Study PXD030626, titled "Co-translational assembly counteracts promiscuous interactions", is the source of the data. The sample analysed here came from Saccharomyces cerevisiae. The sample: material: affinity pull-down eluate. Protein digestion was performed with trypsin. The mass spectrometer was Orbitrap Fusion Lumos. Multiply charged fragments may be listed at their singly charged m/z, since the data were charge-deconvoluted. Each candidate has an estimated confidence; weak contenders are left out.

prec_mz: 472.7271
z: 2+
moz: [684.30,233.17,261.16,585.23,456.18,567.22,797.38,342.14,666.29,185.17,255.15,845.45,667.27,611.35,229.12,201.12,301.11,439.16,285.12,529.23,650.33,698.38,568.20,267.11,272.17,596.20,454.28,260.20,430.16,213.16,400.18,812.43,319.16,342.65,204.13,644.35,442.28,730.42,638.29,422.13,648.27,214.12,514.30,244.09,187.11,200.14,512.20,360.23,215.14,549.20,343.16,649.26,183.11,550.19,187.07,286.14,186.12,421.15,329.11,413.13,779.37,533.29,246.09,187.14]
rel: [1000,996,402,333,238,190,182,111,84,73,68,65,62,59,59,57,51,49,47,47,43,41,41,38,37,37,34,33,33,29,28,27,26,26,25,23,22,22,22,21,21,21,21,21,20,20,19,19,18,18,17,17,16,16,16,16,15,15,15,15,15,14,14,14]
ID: FLVENGEH
Probability correct: 99%
Formula: C42H61N11O14
Monoisotopic mass: 943.4399 Da
Mass error: -0.3 ppm
Bond coverage: 6 of 7
From protein: Acetyl-CoA carboxylase (ACC1, Q00955)
Location: 714-721
Cleavage: one end was not made by the enzyme
Identified fragments:
- y6, 684.30
- a2, 233.17
- b2, 261.16
- y5, 585.23
- y4, 456.18
- y5-H2O, 567.22
- y7, 797.38
- y3, 342.14
- y6-H2O, 666.29
- internal LV-CO, 185.17
- y6-NH3, 667.27
- internal VE, 229.12
- internal VE-CO, 201.12
- internal ENG, 301.11
- y4-NH3, 439.16
- y2, 285.12
- y5-NH3, 568.20
- y2-H2O, 267.11
- internal ENGE, 430.16
- internal LV, 213.16
- internal VENG, 400.18
- y6^2+, 342.65
- internal EN, 244.09
- b3, 360.23
- internal VEN, 343.16
- internal GE, 187.07
- y7-H2O, 779.37